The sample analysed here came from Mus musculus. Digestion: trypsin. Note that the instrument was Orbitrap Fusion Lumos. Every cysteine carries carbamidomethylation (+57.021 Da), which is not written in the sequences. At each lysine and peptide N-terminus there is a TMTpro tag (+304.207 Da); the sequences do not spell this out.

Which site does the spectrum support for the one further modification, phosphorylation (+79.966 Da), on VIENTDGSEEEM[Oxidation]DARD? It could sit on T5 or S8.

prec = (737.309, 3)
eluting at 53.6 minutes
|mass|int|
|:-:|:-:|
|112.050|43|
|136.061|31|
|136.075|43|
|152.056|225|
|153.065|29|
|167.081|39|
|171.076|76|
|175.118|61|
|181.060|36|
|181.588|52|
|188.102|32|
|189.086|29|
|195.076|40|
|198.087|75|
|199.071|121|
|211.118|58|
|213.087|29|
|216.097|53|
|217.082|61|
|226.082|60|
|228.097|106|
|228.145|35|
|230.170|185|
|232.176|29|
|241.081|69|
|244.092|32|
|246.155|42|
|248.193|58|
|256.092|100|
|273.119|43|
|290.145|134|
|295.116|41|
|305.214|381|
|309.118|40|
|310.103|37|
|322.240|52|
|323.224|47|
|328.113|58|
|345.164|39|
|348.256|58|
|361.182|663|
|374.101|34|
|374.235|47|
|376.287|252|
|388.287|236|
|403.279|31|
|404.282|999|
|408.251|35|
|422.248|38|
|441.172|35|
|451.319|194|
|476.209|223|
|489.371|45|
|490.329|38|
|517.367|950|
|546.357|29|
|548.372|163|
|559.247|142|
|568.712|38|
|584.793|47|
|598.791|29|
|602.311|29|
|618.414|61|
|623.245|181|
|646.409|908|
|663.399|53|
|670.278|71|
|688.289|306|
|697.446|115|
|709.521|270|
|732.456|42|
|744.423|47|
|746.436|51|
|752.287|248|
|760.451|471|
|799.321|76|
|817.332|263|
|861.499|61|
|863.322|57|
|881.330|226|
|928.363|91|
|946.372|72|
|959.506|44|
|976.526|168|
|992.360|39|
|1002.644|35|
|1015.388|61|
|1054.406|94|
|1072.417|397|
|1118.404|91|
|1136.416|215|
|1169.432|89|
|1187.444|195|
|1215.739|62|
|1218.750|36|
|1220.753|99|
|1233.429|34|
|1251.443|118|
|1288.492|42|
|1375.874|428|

S8 is the site: VIENTDGS[Phospho]EEEM[Oxidation]DARD. Supporting ion data: b5 at 861.499 and b6 at 976.526. Fit: S8, not T5.

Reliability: 99%
Assigned peaks:
- 188.102: int. NT-CO
- 189.086: int. TD-CO
- 198.087: int. NT-H2O
- 199.071: int. TD-H2O
- 216.097: int. NT
- 217.082: int. TD
- 226.082: int. EN-H2O
- 228.145: int. AR
- 244.092: int. EN
- 273.119: y2-NH3
- 290.145: y2
- 305.214: tag ion
- 361.182: y3
- 376.287: a1
- 404.282: b1
- 441.172: y7++
- 476.209: y4
- 489.371: a2
- 517.367: b2
- 559.247: y5-CH4SO
- 568.712: y10-H3PO4++
- 618.414: a3
- 623.245: y5
- 646.409: b3
- 688.289: y6-CH4SO
- 732.456: a4
- 752.287: y6
- 760.451: b4
- 817.332: y7-CH4SO
- 861.499: b5
- 863.322: y7-H2O
- 881.330: y7
- 946.372: y8-CH4SO
- 959.506: b6-NH3
- 976.526: b6
- 992.360: y8-H2O
- 1136.416: y10-H3PO4
- 1251.443: y11-H3PO4